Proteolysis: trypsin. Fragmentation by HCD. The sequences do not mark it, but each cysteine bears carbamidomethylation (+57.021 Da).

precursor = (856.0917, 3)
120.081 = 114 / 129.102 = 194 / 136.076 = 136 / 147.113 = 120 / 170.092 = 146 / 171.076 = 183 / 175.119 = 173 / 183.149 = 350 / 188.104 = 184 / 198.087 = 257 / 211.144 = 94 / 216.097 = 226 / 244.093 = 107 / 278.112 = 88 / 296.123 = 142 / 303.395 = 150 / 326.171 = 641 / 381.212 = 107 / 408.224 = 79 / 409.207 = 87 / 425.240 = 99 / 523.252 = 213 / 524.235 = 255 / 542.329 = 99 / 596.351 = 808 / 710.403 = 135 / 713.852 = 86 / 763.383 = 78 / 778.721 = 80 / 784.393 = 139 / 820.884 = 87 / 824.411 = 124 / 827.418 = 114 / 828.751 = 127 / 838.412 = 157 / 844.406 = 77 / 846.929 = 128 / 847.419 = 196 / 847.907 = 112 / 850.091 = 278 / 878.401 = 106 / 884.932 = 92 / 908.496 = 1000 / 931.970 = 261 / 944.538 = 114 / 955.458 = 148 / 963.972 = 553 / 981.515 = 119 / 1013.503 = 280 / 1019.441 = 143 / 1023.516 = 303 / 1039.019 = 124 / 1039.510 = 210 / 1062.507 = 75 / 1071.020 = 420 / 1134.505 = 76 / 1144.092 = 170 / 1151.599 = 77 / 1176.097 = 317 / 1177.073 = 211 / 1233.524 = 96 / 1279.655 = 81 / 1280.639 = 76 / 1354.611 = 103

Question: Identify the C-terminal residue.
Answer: Arginine [R].

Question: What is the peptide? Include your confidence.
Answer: QSPIDVGTDQVM(ox)QKDPTNPPNLR
Probability correct: 0.99

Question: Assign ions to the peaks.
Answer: 175.119 y1, 596.351 y5, 710.403 y6, 908.496 y8, 1023.516 y9, 1151.599 y10, 1279.655 y11, 713.852 y12²⁺, 763.383 y13²⁺, 827.418 y14²⁺, 884.932 y15²⁺, 963.972 y17²⁺, 1013.503 y18²⁺, 1071.020 y19²⁺, 1176.097 y21²⁺, 784.393 y21³⁺, 216.097 b2, 878.401 b16²⁺, 931.970 y17-CH4SO²⁺, 955.458 y17-NH3²⁺, 1039.019 y19-CH4SO²⁺, 1062.507 y19-NH3²⁺, 1144.092 y21-CH4SO²⁺, 198.087 b2-H2O, 296.123 b3-NH3, 408.224 b4-H2O, 409.207 b4-NH3, 523.252 b5-H2O, 524.235 b5-NH3, 820.884 b15-H2O²⁺, 188.104 a2, 850.091 precursor-H2O³⁺, 183.149 int. PI-CO, 211.144 int. PI, 244.093 int. DQ, 326.171 int. PID, 425.240 int. PIDV